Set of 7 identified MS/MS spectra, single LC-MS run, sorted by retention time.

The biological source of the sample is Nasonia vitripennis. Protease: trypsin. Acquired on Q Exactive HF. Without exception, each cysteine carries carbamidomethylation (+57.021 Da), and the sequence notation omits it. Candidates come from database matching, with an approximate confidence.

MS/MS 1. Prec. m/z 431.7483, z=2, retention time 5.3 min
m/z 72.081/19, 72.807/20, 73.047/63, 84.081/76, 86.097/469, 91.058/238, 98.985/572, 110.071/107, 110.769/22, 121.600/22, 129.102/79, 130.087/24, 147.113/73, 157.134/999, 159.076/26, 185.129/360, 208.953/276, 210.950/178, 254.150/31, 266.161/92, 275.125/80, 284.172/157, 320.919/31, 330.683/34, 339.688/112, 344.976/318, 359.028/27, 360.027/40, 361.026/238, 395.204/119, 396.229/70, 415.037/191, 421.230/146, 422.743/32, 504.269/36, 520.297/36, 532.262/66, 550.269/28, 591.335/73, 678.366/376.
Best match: ALSAVHHK [0.99]
Chemical formula: C38H63N13O10
Matched intensity: 60%
Bonds covered: 7 of 7
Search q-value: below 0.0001
Interpreted peaks:
72.081,imm(V)
84.081,imm(K-17)
86.097,imm(L/I)
110.071,imm(H)
129.102,y1-18
130.087,y1-17
147.113,y1
157.134,a2
159.076,SA internal
185.129,b2
254.150,b3-18
266.161,y2-18
275.125,HH internal
284.172,y2
330.683,y6-18^2+
339.688,y6^2+
395.204,SAVH internal
396.229,y7^2+
421.230,y3
422.743,precursor-18^2+
520.297,y4
591.335,y5
678.366,y6

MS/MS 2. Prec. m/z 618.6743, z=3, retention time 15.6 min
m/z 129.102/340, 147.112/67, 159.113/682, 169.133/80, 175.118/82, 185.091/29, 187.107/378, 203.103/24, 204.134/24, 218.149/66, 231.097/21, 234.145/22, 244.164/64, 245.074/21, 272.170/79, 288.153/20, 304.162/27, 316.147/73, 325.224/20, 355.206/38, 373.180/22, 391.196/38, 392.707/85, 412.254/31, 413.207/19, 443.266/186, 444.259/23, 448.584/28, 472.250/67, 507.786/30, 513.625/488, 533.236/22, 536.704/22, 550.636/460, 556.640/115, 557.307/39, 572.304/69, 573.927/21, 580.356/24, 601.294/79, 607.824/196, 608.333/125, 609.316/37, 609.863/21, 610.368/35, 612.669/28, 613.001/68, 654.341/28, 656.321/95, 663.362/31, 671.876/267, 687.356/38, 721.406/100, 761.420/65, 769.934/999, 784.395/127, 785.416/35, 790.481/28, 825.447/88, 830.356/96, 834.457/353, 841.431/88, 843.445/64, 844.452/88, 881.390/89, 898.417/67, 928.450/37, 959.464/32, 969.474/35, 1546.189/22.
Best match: SVEPVKAEEKPERVTR [0.99]
Chemical formula: C79H136N24O27
Matched intensity: 60%
Bonds covered: 9 of 15
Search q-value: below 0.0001
Interpreted peaks:
159.113,a2
175.118,y1
187.107,b2
288.153,a3
316.147,b3
325.224,PVK internal
413.207,b4
443.266,y7^2+
507.786,y8^2+
513.625,y13^3+
556.640,y14^3+
572.304,y9^2+
607.824,y10^2+
612.669,precursor-18^3+
613.001,precursor-17^3+
654.341,PVKAEE internal
663.362,y11-17^2+
671.876,y11^2+
721.406,y12^2+
761.420,y13-17^2+
769.934,y13^2+
825.447,y14-18^2+
834.457,y14^2+
969.474,b9

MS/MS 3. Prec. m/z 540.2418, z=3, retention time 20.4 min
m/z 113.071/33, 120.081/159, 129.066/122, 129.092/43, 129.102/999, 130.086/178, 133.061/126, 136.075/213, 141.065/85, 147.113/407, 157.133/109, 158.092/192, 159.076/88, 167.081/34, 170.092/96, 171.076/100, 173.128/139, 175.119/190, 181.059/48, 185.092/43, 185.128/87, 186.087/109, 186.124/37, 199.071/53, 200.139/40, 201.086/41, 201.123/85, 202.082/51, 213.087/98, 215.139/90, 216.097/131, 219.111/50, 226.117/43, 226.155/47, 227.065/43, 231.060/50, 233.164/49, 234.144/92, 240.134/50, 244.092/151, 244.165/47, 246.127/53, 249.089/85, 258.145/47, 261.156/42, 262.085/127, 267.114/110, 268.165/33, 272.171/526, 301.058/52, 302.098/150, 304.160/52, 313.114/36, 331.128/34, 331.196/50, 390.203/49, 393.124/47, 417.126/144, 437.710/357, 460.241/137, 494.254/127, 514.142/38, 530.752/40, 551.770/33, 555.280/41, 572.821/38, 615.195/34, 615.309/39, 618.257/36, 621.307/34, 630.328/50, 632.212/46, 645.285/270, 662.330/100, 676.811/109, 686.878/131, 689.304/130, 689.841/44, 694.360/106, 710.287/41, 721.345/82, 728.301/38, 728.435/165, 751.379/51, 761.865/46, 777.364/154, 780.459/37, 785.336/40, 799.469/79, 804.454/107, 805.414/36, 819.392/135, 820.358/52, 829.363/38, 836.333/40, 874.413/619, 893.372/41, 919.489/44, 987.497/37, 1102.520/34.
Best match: TNDDADLPDEEKEK [0.99]
Chemical formula: C65H103N17O31
Matched intensity: 36%
Bonds covered: 8 of 13
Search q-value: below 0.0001
Interpreted peaks:
129.102,y1-18
130.086,y1-17
147.113,y1
199.071,b2-17
216.097,b2
258.145,y2-18
302.098,DDA internal
313.114,b3-18
331.128,b3
417.126,DDAD internal
437.710,y7^2+
494.254,y8^2+
551.770,y9^2+
615.195,b6-17
632.212,b6
662.330,y5
728.301,b13-17^2+
777.364,y6
874.413,y7
987.497,y8
1102.520,y9

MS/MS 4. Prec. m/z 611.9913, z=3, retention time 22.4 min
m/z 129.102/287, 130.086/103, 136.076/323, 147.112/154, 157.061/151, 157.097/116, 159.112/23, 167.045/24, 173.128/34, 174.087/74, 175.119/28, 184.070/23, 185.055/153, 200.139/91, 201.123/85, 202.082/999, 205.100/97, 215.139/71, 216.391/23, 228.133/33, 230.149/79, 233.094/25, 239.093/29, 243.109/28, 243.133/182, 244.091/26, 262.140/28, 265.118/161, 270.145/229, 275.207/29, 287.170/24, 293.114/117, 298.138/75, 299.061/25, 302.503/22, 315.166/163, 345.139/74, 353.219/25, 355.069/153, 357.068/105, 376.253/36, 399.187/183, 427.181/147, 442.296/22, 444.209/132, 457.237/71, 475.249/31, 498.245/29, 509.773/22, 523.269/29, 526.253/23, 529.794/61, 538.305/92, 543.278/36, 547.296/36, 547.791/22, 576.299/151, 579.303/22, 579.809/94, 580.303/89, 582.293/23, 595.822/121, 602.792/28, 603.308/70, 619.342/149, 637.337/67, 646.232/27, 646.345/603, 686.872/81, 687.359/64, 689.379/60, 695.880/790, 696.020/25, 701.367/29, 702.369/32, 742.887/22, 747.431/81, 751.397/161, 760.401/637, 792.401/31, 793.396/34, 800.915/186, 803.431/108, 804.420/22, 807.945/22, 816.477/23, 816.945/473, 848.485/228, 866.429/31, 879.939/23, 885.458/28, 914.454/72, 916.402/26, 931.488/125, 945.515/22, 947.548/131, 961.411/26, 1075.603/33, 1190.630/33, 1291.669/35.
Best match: SNLEVTDQVTKGGETKK [0.99]
Chemical formula: C76H132N22O30
Matched intensity: 66%
Bonds covered: 13 of 16
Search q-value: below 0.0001
Interpreted peaks:
129.102,y1-18
130.086,y1-17
147.112,y1
173.128,VT-28 internal
174.087,a2
184.070,b2-18
185.055,b2-17
200.139,NL-28 internal
201.123,VT internal
202.082,b2
215.139,LE-28 internal
228.133,NL internal
230.149,TK internal
243.133,LE internal
244.091,DQ internal
275.207,y2
287.170,a3
298.138,b3-17
315.166,b3
345.139,TDQ internal
376.253,y3
427.181,b4-17
444.209,b4
526.253,b5-17
529.794,y10-17^2+
538.305,y10^2+
543.278,b5
595.822,y11^2+
619.342,y6
637.337,y12-18^2+
646.345,y12^2+
686.872,y13-18^2+
687.359,y13-17^2+
695.880,y13^2+
747.431,y7
751.397,y14-18^2+
760.401,y14^2+
807.945,y15-18^2+
816.945,y15^2+
848.485,y8
947.548,y9
1075.603,y10
1190.630,y11
1291.669,y12

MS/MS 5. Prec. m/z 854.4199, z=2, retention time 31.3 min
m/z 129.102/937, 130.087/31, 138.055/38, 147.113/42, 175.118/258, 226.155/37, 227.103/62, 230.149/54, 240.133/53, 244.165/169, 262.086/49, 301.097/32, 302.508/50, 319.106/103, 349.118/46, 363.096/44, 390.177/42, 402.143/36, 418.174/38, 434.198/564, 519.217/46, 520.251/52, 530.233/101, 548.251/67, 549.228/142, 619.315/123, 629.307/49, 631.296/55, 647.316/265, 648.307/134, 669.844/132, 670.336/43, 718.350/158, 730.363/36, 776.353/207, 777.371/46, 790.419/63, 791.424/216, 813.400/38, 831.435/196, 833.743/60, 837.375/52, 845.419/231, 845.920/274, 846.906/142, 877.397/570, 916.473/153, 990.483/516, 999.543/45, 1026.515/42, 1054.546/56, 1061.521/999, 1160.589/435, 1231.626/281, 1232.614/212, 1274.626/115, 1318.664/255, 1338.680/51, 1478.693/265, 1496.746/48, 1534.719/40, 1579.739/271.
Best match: KTCSAVALTQVDSGDR [0.99]
Chemical formula: C68H118N22O27S
Matched intensity: 67%
Bonds covered: 12 of 15
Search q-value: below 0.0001
Interpreted peaks:
175.118,y1
230.149,b2
262.086,TC internal
301.097,CSA-18 internal
319.106,CSA internal
349.118,TCS internal
390.177,b3
418.174,CSAV internal
434.198,y4
520.251,a5
530.233,b5-18
548.251,b5
549.228,y5
629.307,b6-18
647.316,b6
718.350,b7
776.353,y7
831.435,b8
845.419,precursor-18^2+
845.920,precursor-18^2+ 13C
877.397,y8
990.483,y9
1061.521,y10
1160.589,y11
1231.626,y12
1274.626,b12
1318.664,y13
1478.693,y14
1579.739,y15

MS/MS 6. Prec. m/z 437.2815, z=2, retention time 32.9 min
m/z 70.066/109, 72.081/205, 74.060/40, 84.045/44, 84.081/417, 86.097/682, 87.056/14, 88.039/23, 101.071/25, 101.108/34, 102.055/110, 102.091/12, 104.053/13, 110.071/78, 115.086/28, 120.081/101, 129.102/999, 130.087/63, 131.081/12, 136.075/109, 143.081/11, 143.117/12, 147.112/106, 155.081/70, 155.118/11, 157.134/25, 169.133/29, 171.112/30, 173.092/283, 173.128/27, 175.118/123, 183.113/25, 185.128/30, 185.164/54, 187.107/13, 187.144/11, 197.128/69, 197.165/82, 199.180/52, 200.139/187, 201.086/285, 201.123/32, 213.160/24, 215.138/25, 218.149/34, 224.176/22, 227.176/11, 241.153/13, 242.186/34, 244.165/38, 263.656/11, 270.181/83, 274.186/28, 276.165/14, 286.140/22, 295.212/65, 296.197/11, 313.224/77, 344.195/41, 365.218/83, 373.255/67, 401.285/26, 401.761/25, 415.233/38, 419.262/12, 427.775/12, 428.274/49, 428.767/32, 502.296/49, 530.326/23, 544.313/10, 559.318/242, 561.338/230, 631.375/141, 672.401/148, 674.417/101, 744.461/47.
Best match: AKLPVFAK [0.99]
Chemical formula: C43H72N10O9
Matched intensity: 58%
Bonds covered: 6 of 7
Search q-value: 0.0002
Interpreted peaks:
70.066,imm(P)
72.081,imm(V)
84.081,imm(K-17)
86.097,imm(L/I)
101.108,imm(K)
120.081,imm(F)
129.102,y1-18
130.087,y1-17
147.112,y1
183.113,b2-17
197.128,b4-17^2+
200.139,b2
201.123,y2-17
218.149,y2
295.212,b3-18
296.197,b3-17
313.224,b3
344.195,PVF internal
365.218,y3
401.761,y7^2+
415.233,PVFA internal
428.274,precursor-18^2+
428.767,precursor-17^2+
544.313,y5-17
561.338,y5
674.417,y6
Likely interfering peptide: AELGEVVR/2 at m/z 436.75, with y1 175.118, b2 201.086, y2 274.186, y3 373.255, y4 502.296, y5 559.318, y6 672.401

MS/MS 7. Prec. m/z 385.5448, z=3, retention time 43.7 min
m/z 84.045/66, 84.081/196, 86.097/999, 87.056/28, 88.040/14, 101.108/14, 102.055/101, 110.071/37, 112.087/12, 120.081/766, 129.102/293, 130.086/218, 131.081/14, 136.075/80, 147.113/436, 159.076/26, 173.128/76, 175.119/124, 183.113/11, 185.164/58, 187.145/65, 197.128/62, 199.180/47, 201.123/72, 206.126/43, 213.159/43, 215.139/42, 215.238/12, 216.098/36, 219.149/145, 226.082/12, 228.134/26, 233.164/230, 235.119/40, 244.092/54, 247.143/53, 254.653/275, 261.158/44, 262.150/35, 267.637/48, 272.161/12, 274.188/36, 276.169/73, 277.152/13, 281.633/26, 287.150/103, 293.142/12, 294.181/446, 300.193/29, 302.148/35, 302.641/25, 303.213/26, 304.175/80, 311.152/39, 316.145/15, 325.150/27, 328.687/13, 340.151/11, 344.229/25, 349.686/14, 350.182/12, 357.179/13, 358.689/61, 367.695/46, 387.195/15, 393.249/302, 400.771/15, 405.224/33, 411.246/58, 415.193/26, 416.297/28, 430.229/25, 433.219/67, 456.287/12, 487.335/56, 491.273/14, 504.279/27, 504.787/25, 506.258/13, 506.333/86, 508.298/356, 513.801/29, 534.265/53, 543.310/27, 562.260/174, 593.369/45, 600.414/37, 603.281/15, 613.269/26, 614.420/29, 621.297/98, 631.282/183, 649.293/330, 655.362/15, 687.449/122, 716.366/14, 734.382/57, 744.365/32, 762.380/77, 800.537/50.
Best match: FREESLVFK [0.99]
Chemical formula: C54H83N13O15
Matched intensity: 69%
Bonds covered: 8 of 8
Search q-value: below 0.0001
Interpreted peaks:
84.045,imm(E-18)
84.081,imm(K-17)
86.097,imm(L/I)
101.108,imm(K)
102.055,imm(E)
112.087,imm(R-17)
120.081,imm(F)
129.102,y1-18
130.086,y1-17
147.113,y1
173.128,SL-28 internal
183.113,SL-18 internal
185.164,LV-28 internal
197.128,y3^2+
201.123,SL internal
213.159,LV internal
219.149,VF-28 internal
247.143,VF internal
276.169,y2-18
277.152,y2-17
281.633,b4^2+
287.150,b2-17
294.181,y2
300.193,SLV internal
304.175,b2
316.145,b5-18^2+
325.150,b5^2+
393.249,y3
405.224,a3
415.193,REE internal
433.219,b3
504.279,y8^2+
506.333,y4
534.265,a4
562.260,b4
593.369,y5
621.297,a5
631.282,b5-18
649.293,b5
734.382,a6
744.365,b6-18
762.380,b6
Likely interfering peptide: INELSLAIKR/3 at m/z 386.24, with y1 175.119, b2 228.134, y2 303.213, b3 357.179, y3 416.297, y4 487.335, y5 600.414, y6 687.449, y7 800.537